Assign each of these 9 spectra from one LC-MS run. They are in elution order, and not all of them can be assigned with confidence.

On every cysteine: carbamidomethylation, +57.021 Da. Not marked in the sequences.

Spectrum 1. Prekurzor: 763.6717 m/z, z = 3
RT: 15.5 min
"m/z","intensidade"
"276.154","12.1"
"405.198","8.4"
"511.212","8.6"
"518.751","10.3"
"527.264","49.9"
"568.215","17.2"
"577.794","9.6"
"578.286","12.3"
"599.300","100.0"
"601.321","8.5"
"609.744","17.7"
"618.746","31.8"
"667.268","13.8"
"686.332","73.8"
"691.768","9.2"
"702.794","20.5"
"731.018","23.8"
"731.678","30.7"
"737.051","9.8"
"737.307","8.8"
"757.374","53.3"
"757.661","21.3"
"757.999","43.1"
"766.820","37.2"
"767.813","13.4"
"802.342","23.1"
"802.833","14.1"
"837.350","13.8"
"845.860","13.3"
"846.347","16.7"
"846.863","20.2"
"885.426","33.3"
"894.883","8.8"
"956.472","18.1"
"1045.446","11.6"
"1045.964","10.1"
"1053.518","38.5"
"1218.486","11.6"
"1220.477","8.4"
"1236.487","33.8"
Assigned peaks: 276.154: y2 +EK, 405.198: y3 +E, 599.300: y5 +PP, 686.332: y6 +S, 757.374: y7 +A, 885.426: y8 +Q, 956.472: y9 +A, 1053.518: y10 +P, 527.264: y10++, 577.794: y11++ +T, 568.215: b10++, 1236.487: b11 +T, 618.746: b11++, 667.268: b12++ +P, 702.794: b13++ +A, 766.820: b14++ +Q, 802.342: b15++ +A, 845.860: b16++ +S, 518.751: y10-NH3++, 1218.486: b11-H2O, 609.744: b11-H2O++, 837.350: b16-NH3++, 731.018: precursor-H3PO4+++, 757.661: precursor-H2O+++, 757.999: precursor-NH3+++
Peptide: SIHKS[Phospho]SQDGDTPAQASPPEEK
Confidence in the match: 0.40
Close rivals: SIHKSS[Phospho]QDGDTPAQASPPEEK, 0.30; S[Phospho]IHKSSQDGDTPAQASPPEEK, 0.15

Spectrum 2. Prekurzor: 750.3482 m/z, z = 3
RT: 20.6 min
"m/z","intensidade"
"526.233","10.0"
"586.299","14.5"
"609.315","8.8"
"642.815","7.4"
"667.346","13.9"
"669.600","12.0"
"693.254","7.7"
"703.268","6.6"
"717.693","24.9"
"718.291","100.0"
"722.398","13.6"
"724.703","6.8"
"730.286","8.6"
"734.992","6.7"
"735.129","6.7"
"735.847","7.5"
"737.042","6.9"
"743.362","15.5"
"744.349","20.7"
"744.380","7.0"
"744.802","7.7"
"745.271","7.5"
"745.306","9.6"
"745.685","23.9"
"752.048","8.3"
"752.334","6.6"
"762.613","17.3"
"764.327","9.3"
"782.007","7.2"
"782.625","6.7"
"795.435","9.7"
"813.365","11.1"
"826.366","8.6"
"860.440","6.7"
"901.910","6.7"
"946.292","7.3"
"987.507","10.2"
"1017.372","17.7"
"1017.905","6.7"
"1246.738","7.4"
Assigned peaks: 609.315: y5, 722.398: y6 +I, 987.507: y8 +QH, 586.299: y10++ +SP, 826.366: y14++, 764.327: b14++, 667.346: b7-H3PO4, 717.693: precursor-H3PO4+++, 744.349: precursor-H2O+++
Peptide: SPSGLRS[Phospho]PSESPQHIAHPER
Confidence in the match: 0.60
Close rivals: S[Phospho]PSGLRSPSESPQHIAHPER, 0.20; something unlisted, 0.20

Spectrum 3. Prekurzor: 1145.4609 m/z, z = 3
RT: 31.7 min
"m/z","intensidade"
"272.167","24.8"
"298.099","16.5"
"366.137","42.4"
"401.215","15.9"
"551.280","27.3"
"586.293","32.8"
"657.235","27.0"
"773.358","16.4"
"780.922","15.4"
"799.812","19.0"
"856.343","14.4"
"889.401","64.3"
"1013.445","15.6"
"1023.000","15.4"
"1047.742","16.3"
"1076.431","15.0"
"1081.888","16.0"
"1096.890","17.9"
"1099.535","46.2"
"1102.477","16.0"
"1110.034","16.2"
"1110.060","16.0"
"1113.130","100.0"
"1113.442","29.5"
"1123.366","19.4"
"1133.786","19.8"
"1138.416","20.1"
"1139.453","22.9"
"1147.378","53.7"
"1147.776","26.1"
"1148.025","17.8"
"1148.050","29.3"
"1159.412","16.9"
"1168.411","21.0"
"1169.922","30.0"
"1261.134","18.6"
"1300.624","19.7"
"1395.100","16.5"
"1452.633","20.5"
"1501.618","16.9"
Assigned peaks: 272.167: y2 +PR, 401.215: y3 +E, 586.293: y5 +GQ, 889.401: y8 +SSE, 1099.535: y10 +PI, 1300.624: y13 +GGS, 856.343: y16++ +S[Phospho]DE, 1501.618: y27++, 1168.411: b21++, 1452.633: y27-H3PO4++, 1159.412: b21-H2O++, 1139.453: precursor-H2O+++
Peptide: ESESALM[Oxidation]EDRDESEVS[Phospho]DEGGSPISSEGQEPR
Confidence in the match: 0.30
Close rivals: ESESALM[Oxidation]EDRDES[Phospho]EVSDEGGSPISSEGQEPR, 0.25; ESESALM[Oxidation]EDRDESEVSDEGGS[Phospho]PISSEGQEPR, 0.15; ESES[Phospho]ALM[Oxidation]EDRDESEVSDEGGSPISSEGQEPR, 0.10; something unlisted, 0.20

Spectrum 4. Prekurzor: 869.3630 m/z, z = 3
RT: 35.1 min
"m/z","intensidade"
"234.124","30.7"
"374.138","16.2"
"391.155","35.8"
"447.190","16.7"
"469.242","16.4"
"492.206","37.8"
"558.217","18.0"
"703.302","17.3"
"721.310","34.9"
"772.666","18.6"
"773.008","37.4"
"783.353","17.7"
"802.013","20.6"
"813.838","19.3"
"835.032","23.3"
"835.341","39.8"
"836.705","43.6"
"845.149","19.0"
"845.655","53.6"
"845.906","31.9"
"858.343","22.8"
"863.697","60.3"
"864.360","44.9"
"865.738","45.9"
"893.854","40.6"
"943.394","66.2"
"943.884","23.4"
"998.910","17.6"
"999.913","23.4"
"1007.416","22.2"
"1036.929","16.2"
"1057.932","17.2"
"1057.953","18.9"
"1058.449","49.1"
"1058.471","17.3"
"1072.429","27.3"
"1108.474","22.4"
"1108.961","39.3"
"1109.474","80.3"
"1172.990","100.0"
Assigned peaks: 813.838: y15++, 893.854: y16++ +C, 943.394: y17++ +V, 1007.416: y18++ +Q, 1057.953: y19++ +T, 1108.474: y20++ +T, 1172.990: y21++ +E, 391.155: b3 +NFE, 492.206: b4 +T, 721.310: b6 +TQ, 998.910: y18-NH3++, 374.138: b3-NH3, 703.302: b6-H2O, 234.124: a2, 836.705: precursor-H3PO4+++, 863.697: precursor-NH3+++
Peptide: NFETTQVCNESPHGDGY[Phospho]SSGVIK
Confidence in the match: 0.85
Close rivals: something unlisted, 0.15
Molecular formula: C106H161N30O43PS | Theoretical neutral mass: 2605.0792 Da | Share of listed intensity explained: 45% | Backbone bonds with an ion: 7 of 22 | Order taken from the database: N1-F2, N9-K23

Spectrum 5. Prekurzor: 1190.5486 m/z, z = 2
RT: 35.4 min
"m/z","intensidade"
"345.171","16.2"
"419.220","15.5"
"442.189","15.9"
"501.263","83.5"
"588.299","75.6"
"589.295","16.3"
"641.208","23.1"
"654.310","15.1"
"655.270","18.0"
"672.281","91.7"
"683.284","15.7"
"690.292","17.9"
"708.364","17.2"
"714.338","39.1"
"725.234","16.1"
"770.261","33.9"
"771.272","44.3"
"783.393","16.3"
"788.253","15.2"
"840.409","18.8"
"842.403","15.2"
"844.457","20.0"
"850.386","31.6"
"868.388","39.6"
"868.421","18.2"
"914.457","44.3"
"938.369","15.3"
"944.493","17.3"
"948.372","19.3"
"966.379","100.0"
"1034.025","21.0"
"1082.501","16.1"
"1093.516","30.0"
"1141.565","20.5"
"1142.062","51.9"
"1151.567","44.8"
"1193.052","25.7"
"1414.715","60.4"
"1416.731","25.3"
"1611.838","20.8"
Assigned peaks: 501.263: y4, 588.299: y5 +S, 944.493: y9, 1414.715: y15, 1082.501: y21++, 345.171: b3 +TDK, 641.208: b5 +T[Phospho]D, 770.261: b6 +E, 966.379: b8 +PV, 683.284: b13++, 672.281: b6-H3PO4, 868.421: b8-H3PO4, 948.372: b8-H2O, 1093.516: b11-H3PO4, 1141.565: precursor-H3PO4++, 442.189: SPQE internal, 1142.062: precursor-H3PO4++ 13C
Peptide: TDKT[Phospho]DEPVPGASSATAALSPQEK
Confidence in the match: 0.85
Close rivals: something unlisted, 0.15
Molecular formula: C96H159N26O42P | Theoretical neutral mass: 2379.0843 Da | Share of listed intensity explained: 55% | Backbone bonds with an ion: 9 of 22 | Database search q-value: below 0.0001 | Order taken from the database: T1-D2, T4-D5, P7-V8, P9-S13, T15-L18, P20-K23

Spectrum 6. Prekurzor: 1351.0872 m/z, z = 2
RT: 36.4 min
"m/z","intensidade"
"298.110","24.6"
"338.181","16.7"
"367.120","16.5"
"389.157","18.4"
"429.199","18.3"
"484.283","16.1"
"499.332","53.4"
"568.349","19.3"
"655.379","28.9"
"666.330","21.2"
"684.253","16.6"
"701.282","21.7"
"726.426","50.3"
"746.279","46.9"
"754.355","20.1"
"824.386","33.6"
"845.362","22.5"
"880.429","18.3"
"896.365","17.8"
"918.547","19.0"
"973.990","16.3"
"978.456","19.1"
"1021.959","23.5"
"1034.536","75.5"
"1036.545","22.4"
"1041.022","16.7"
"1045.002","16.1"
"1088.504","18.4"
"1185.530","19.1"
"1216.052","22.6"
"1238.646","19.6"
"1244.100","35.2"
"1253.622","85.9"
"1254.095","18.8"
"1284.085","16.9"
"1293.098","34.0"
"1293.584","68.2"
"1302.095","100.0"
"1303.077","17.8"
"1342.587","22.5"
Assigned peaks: 499.332: y4, 666.330: y5 +S[Phospho], 1034.536: y9, 978.456: y18++, 1021.959: y19++ +S, 429.199: b4, 746.279: b7 +DDS, 845.362: b8 +V, 568.349: y5-H3PO4, 655.379: y6-H3PO4, 726.426: y7-H3PO4, 1302.095: precursor-H3PO4++, 1342.587: precursor-NH3++
Peptide: EDALDDSVSSSSVHAS[Phospho]PLASS[Phospho]PVRK
Confidence in the match: 0.60
Close rivals: EDALDDSVSSSS[Phospho]VHASPLASS[Phospho]PVRK, 0.10; EDALDDSVS[Phospho]SSSVHASPLASS[Phospho]PVRK, 0.05; EDALDDSVSSS[Phospho]SVHASPLASS[Phospho]PVRK, 0.05; something unlisted, 0.20

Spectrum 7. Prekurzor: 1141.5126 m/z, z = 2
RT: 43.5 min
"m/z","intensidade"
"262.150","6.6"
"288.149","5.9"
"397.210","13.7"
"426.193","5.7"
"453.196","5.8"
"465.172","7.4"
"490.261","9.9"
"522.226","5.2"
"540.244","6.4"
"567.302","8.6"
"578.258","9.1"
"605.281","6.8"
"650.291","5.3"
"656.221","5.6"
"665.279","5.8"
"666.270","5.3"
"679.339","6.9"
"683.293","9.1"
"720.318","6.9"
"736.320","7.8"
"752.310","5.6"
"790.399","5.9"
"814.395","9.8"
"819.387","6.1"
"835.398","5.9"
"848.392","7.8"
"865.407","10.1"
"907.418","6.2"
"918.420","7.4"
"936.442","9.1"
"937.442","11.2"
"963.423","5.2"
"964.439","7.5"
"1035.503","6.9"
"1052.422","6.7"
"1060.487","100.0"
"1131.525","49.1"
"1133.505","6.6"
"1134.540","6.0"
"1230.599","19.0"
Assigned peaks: 262.150: y2 +SR, 490.261: y4 +EV, 605.281: y5 +D, 720.318: y6 +D, 819.387: y7 +V, 963.423: y9 +GS, 1060.487: y10 +P, 1131.525: y11 +A, 1230.599: y12 +V, 656.221: b6, 1052.422: b10, 1133.505: b11-H2O, 397.210: PDLA internal
Peptide: SISSS[Phospho]NPDLAVAPGSVDDEVSR
Confidence in the match: 0.30
Close rivals: SISS[Phospho]SNPDLAVAPGSVDDEVSR, 0.25; S[Phospho]ISSSNPDLAVAPGSVDDEVSR, 0.25; SIS[Phospho]SSNPDLAVAPGSVDDEVSR, 0.10

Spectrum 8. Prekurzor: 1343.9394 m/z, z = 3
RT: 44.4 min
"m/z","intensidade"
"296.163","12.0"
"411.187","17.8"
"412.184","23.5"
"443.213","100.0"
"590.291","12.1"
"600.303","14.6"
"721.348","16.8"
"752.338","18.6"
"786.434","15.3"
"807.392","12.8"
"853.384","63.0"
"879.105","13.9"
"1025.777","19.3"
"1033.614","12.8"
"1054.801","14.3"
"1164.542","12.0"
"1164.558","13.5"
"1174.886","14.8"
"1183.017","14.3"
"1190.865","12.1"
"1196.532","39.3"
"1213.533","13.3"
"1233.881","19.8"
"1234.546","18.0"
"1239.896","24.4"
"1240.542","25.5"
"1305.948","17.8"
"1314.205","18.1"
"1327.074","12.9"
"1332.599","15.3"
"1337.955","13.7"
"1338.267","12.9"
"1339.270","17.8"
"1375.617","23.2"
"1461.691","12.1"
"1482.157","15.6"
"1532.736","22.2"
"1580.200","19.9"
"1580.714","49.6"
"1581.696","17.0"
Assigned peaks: 1327.074: y22++, 1375.617: y23++ +P, 1580.200: y27++, 443.213: b4, 296.163: b3-H2O, 752.338: b7-H2O, 853.384: b8-H2O, 1337.955: precursor-H2O+++, 1338.267: precursor-NH3+++, 412.184: ANPE internal, 1580.714: y27++ 13C
Peptide: [Acetyl]-ATVEPETTPTPNPPTTEEEKTESNQEVANPEHY[Phospho]IK
Confidence in the match: 0.40
Close rivals: [Acetyl]-ATVEPETTPTPNPPTTEEEKTES[Phospho]NQEVANPEHYIK, 0.10; something unlisted, 0.50

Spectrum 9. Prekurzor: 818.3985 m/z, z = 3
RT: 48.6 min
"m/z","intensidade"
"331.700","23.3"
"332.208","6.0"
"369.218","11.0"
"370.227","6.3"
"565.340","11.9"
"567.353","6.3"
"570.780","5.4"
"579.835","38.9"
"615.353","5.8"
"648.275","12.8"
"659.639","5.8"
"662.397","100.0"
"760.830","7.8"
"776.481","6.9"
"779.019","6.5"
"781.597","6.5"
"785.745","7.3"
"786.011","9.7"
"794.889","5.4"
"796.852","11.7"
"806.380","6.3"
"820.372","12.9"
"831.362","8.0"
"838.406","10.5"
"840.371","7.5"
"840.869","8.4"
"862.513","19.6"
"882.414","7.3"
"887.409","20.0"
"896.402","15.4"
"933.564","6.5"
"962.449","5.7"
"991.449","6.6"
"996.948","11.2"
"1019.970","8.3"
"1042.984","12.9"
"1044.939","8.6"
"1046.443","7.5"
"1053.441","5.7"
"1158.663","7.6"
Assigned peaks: 369.218: y3 +PPR, 565.340: y5 +PV, 662.397: y6 +P, 331.700: y6++, 862.513: y8 +SL, 933.564: y9 +A, 1158.663: y11 +PQ, 579.835: y11++, 615.353: y12++ +A, 648.275: b11++, 760.830: b13++ +PQ, 896.402: b16++ +ASL, 1042.984: b19++ +PPV, 831.362: b15-NH3++, 887.409: b16-H2O++, 785.745: precursor-H3PO4+++
Peptide: VERPPS[Phospho]PFSM[Oxidation]APQASLPPVPPR
Confidence in the match: 0.75
Close rivals: VERPPSPFS[Phospho]M[Oxidation]APQASLPPVPPR, 0.15

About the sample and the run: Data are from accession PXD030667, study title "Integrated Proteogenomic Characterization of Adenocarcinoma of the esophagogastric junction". The sample analysed here came from Homo sapiens. Proteogenomic study of adenocarcinoma of the esophagogastric junction (AEG), profiling the proteome and phosphoproteome of tumor tissues and paired normal adjacent tissues from 103 untreated patients. Tumor versus normal differences and proteomic subtypes of tumors were examined. Digested with trypsin. Recorded on autoflex.